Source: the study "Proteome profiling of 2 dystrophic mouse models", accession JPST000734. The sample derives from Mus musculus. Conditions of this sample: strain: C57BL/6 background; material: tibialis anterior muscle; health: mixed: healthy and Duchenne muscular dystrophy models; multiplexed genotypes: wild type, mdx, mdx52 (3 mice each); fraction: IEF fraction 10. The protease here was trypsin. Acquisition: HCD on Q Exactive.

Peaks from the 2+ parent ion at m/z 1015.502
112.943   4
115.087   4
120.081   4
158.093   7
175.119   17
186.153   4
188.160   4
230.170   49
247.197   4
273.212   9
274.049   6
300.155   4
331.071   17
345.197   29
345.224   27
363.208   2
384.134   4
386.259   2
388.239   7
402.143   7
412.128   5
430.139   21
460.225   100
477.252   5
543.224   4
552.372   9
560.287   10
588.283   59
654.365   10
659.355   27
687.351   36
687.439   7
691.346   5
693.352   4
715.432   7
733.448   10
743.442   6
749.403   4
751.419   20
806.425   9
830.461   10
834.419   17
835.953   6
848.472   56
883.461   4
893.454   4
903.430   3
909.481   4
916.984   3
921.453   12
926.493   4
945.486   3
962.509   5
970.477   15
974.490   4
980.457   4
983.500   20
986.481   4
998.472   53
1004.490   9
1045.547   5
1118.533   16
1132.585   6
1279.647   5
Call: (+229.16)-DDQVFSM(+15.99)NPPK(+229.16)YD
Certainty: firm, 99%
Elemental formula: C84[13C]8H138N18[15N]2O29S; Theoretical neutral mass: 2028.9868 Da; Backbone bonds with an ion: 10 of 12; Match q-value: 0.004; Species: Mus musculus
Peak annotations: imm F (120.081); tag ion (230.170); b1 (345.197); b2 (460.225); internal PPK(+229.16) (552.372); a3 (560.287); b3 (588.283); y3 (654.365); a4 (659.355); b4 (687.351); internal PPK(+229.16)Y (715.432); y4 (751.419); a5 (806.425); y5-H2O (830.461); b5 (834.419); y5 (848.472); a6 (893.454); b6 (921.453); y6-NH3 (945.486); y6 (962.509); prec-CH4SO^2 (983.500); b7-CH4SO (1004.490); y7-CH4SO (1045.547); b8-CH4SO (1118.533); y8-CH4SO (1132.585); y9-CH4SO (1279.647)